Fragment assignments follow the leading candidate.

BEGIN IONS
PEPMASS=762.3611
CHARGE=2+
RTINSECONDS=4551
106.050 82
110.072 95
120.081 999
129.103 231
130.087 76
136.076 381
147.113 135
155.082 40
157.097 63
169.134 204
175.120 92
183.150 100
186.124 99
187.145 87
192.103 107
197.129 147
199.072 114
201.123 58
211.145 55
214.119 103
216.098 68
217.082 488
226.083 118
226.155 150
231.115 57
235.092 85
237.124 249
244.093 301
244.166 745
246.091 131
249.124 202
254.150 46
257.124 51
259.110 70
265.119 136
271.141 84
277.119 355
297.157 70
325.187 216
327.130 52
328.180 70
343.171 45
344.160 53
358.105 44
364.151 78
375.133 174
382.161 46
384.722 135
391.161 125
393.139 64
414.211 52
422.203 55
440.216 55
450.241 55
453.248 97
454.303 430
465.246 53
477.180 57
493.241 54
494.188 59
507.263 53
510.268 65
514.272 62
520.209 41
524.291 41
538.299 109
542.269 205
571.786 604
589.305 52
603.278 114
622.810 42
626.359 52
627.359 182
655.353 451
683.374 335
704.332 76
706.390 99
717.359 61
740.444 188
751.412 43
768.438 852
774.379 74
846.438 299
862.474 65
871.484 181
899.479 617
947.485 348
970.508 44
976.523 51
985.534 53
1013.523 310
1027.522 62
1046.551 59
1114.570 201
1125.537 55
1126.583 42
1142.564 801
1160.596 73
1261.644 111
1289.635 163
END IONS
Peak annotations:
mz,ion
120.081,immonium F
768.438,b7
1142.564,b10
899.479,b8
571.786,b10^2+
217.082,y2-H2O
655.353,b6
1013.523,b9
542.269,b5
1114.570,a10
740.444,a7
627.359,a6
871.484,a8
375.133,MNE internal
1289.635,b11
384.722,b7^2+
391.161,NEF internal
1261.644,a11
235.092,y2
106.050,y1
364.151,y3-H2O
328.180,b6^2+
514.272,a5
1125.537,b10-NH3
450.241,b8^2+
507.263,b9^2+
414.211,b4
382.161,y3
343.171,b3
751.412,b7-NH3
520.209,NEFE internal
Interpretation: RGEAQLLMNEFES - 99%
PTMs: none | Theoretical neutral mass: 1522.7086 Da | Error: -0.6 ppm | Explained intensity: 47% | Source protein: Peptidyl-prolyl cis-trans isomerase FKBP5 (FKBP5, Q13451) | Peptide ends: one end was not made by the enzyme

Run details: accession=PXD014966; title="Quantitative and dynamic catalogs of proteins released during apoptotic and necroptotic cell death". The sample material stems from Homo sapiens. Sample conditions: time: 7 h; method: label-free. Digested with trypsin. The fragments were produced by HCD.